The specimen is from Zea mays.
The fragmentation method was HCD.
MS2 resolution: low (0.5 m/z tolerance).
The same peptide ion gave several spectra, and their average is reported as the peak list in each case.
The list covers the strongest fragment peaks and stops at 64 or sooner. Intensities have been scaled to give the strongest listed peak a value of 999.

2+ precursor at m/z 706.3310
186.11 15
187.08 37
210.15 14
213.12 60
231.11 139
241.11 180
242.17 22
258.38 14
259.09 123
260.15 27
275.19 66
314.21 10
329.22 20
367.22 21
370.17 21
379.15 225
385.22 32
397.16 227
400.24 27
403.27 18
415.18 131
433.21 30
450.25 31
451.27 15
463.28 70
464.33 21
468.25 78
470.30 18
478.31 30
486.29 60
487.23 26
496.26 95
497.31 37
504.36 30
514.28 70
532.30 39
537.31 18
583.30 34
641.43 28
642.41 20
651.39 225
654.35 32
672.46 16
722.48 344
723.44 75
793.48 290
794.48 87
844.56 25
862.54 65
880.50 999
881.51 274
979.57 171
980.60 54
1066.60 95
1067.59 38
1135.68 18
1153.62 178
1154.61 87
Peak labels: 275.19 y3; 463.28 y5; 651.39 y7; 722.48 y8; 793.48 y9; 397.16 y9 2+; 880.50 y10; 979.57 y11; 1066.60 y12; 1153.62 y13; 259.09 b2; 433.21 b4; 187.08 y2-NH3; 241.11 b2-H2O; 415.18 b4-H2O; 514.28 b5-H2O; 844.56 b9-H2O; 231.11 a2; 504.36 a5; 464.33 y5 isotope; 723.44 y8 isotope; 794.48 y9 isotope; 881.51 y10 isotope; 980.60 y11 isotope; 1067.59 y12 isotope; 1154.61 y13 isotope
Likeliest peptide: EESSVSAATSTSAGK - very strong
Mods: none; Matched intensity: 77%; Cleavages seen: 9 of 14; Order not shown by the fragments: T9-S10, T11-S12, A13-K15